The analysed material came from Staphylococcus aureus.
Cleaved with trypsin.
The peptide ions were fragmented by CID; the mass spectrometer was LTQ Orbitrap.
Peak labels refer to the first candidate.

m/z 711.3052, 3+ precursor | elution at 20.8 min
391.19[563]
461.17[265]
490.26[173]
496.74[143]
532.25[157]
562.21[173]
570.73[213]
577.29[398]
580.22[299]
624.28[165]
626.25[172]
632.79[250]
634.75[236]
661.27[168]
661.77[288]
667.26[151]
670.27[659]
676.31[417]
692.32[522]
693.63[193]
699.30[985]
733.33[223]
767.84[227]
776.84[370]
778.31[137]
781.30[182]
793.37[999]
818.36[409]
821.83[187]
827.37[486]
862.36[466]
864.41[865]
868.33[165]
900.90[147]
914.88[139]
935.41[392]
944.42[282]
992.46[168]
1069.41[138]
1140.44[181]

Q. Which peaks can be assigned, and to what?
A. 391.19: y3 | 461.17: b4-H2O | 490.26: y4 | 496.74: y9²⁺ | 532.25: y10²⁺ | 562.21: b5-H2O | 577.29: y5 | 580.22: b5 | 624.28: y12-NH3²⁺ | 632.79: y12²⁺ | 667.26: b6 | 676.31: y13²⁺ | 692.32: y6 | 733.33: y14²⁺ | 767.84: y15-H2O²⁺ | 776.84: y15²⁺ | 781.30: b7 | 793.37: y7 | 818.36: y16-H2O²⁺ | 827.37: y16²⁺ | 864.41: y8 | 868.33: b8 | 900.90: y17²⁺ | 935.41: y18-H2O²⁺ | 944.42: y18²⁺ | 992.46: y9 | 1069.41: b10 | 1140.44: b11

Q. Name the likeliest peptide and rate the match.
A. DESFTSNSSNAQATDSVSER
Assignment confidence: 99%

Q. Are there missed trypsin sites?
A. The peptide contains none.

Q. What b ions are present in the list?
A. b5, b6, b7, b8, b10 and b11.

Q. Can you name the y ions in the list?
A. y3, y4, y5, y6, y7, y8, y9, y10, y12, y13, y14, y15, y16, y17 and y18.

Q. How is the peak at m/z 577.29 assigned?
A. The m/z 577.29 peak is y5, meaning the last 5 residues (SVSER), charge 1+.